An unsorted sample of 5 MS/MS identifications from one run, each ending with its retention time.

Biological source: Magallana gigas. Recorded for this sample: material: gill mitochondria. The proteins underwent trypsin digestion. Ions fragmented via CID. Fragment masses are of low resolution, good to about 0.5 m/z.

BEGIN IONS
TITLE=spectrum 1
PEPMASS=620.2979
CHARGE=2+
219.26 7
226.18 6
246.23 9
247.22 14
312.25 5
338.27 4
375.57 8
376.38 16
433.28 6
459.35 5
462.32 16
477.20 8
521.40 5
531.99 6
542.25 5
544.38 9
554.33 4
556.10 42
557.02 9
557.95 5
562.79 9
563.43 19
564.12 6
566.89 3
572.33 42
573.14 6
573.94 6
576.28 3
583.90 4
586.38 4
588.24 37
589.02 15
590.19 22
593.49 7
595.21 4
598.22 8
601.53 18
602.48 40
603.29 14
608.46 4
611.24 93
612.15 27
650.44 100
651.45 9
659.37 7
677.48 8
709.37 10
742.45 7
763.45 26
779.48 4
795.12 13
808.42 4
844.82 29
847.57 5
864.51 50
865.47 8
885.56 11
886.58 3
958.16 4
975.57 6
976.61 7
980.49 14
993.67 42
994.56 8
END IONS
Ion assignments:
219.26	a2
246.23	y2
247.22	b2
376.38	b3
459.35	b4-18
462.32	y4
477.20	b4
563.43	y5
572.33	b5-18
573.14	b5-18+i
611.24	prec-18(2+)
650.44	y6
651.45	y6+i
659.37	b6-18
677.48	b6
763.45	y7
864.51	y8
865.47	b8
975.57	y9-18
993.67	y9
994.56	b9
Potential peptides:
* M(+15.99)VETISTSEAR: 99%
RT (min): 17.5

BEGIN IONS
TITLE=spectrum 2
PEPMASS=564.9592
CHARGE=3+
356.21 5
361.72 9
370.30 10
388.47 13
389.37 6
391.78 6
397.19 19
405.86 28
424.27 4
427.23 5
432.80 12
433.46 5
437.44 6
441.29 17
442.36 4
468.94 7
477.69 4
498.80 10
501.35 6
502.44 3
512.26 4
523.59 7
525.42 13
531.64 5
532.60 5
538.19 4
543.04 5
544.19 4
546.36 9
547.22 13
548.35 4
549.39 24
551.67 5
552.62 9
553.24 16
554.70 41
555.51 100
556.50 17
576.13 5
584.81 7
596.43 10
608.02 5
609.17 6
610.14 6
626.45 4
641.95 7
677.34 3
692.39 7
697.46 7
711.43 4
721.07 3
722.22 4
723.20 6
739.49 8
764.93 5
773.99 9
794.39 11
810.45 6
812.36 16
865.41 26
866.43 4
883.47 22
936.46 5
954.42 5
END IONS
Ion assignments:
370.30	b3
405.86	b8(2+)
424.27	b4-17
441.29	b4 or b9(2+)
498.80	b10(2+)
525.42	y4
549.39	b11(2+)
596.43	y5
626.45	b6
641.95	b13(2+)
692.39	b14(2+)
697.46	y6
739.49	b7
773.99	b15(2+)
794.39	y7-18
810.45	b8
812.36	y7
883.47	y8
954.42	y9
Potential peptides:
* VRNAANLAADTANTYK: 99%
RT (min): 34.1

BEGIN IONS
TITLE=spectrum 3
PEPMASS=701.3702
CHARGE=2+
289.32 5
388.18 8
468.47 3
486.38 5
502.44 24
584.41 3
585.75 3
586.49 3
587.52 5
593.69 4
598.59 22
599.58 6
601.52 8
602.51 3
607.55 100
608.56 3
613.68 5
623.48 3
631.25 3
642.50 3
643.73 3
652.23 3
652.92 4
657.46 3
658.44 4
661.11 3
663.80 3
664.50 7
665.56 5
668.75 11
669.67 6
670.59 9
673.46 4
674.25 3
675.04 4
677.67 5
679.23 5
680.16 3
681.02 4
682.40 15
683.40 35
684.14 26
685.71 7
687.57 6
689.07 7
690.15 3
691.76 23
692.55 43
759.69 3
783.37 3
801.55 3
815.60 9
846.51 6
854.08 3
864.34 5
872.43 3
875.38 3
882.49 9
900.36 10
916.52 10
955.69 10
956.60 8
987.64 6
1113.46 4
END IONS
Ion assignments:
289.32	y2
388.18	y3
486.38	b5
502.44	y4
584.41	y5-17
587.52	b6
598.59	y11-18(2+)
601.52	y5
602.51	y5+i
607.55	y11(2+)
682.40	b7-18
692.55	prec-18(2+)
783.37	b8-18
801.55	b8
815.60	y7
882.49	b9-18
900.36	b9
916.52	y8
987.64	y9
Potential peptides:
* TSPEATLTVNVNR: 99%
RT (min): 39.6

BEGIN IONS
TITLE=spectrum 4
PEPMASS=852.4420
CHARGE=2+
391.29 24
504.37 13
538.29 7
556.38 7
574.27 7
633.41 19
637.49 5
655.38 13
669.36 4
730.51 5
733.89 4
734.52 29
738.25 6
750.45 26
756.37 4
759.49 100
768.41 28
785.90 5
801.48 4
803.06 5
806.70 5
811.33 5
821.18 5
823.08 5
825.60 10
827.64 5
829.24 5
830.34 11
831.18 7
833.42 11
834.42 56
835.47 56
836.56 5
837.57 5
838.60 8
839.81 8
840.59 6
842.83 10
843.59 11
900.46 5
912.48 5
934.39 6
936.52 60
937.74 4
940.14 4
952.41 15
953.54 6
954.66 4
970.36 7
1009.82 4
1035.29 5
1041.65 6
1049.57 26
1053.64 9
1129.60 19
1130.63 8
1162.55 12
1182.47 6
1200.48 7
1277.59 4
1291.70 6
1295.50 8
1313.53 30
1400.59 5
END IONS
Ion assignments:
391.29	y3
504.37	y4
633.41	y5
655.38	b6
734.52	y6
750.45	b7-18
759.49	y13(2+)
768.41	b7
803.06	y14(2+)
835.47	y7
836.56	y7+i
843.59	prec-18(2+)
936.52	y8
1049.57	y9
1053.64	b10-18
1162.55	y10
1291.70	y11
Potential peptides:
* VSPEELLTTTEISER: 90%
RT (min): 64.9

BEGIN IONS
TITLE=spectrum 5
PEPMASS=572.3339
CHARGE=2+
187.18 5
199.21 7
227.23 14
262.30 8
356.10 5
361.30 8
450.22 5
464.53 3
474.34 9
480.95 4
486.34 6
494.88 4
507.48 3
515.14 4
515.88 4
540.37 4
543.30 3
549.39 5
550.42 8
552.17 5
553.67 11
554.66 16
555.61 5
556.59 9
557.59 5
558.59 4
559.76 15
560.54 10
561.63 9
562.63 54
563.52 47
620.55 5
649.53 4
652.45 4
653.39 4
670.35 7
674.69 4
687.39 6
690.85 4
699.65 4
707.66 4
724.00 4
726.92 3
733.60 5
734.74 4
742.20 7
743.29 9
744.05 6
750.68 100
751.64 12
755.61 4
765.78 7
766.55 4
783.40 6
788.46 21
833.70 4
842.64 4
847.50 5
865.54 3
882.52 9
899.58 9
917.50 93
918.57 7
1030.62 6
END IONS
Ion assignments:
199.21	a2
227.23	b2
262.30	y2
361.30	y3
474.34	y4
515.88	y9(2+)
543.30	a5
652.45	b6-18
653.39	b6-17
687.39	y6
783.40	b7
788.46	y7
865.54	b8-17
882.52	b8
899.58	y8-18
917.50	y8
918.57	y8+i
1030.62	y9
Potential peptides:
* ILETNVLVDK: 99%
RT (min): 45.6